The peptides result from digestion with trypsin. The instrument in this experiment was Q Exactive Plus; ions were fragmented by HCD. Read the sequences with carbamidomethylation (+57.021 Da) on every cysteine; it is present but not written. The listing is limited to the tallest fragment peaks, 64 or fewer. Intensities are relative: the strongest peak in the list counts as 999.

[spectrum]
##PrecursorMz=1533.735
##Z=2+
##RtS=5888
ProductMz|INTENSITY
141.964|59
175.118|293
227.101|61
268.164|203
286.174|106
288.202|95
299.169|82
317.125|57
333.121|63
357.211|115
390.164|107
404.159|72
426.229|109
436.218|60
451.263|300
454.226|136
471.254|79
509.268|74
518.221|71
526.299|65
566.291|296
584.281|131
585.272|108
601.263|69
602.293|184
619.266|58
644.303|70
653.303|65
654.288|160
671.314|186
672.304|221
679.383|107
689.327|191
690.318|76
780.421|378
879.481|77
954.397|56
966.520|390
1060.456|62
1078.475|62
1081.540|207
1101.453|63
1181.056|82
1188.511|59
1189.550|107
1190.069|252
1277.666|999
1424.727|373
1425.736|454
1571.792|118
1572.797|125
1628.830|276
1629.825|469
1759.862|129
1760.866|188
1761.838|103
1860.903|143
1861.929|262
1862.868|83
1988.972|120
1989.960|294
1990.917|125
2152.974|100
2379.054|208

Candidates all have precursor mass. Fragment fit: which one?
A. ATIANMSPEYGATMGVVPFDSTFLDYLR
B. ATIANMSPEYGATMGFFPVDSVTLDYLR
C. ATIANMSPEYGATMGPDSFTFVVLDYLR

Answer: B
The counts of b and y ions that match are 17 for A, 23 for B and 17 for C.

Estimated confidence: 0.99
Assignments: y1 (175.118), int PE (227.101), b3-H2O (268.164), b3 (286.174), y2 (288.202), int IAN (299.169), int ANM (317.125), int NMS (333.121), b4 (357.211), int PEY (390.164), int ANMS (404.159), y3 (451.263), b5-NH3 (454.226), b5 (471.254), int PEYGA (518.221), y4 (566.291), b6-H2O (584.281), b6-NH3 (585.272), b6 (602.293), int PEYGAT (619.266), b7-H2O (671.314), b7-NH3 (672.304), y5 (679.383), b7 (689.327), y6 (780.421), y7 (879.481), y8 (966.520), b10-H2O (1060.456), b10 (1078.475), y9 (1081.540), y21-NH3²⁺ (1181.056), b12-H2O (1188.511), y21²⁺ (1189.550), y11 (1277.666), y12 (1424.727), y12 13C (1425.736), y13 (1571.792), y13 13C (1572.797), y14 (1628.830), y14 13C (1629.825), y15 (1759.862), y15 13C (1760.866), y16 (1860.903), y18 (1988.972)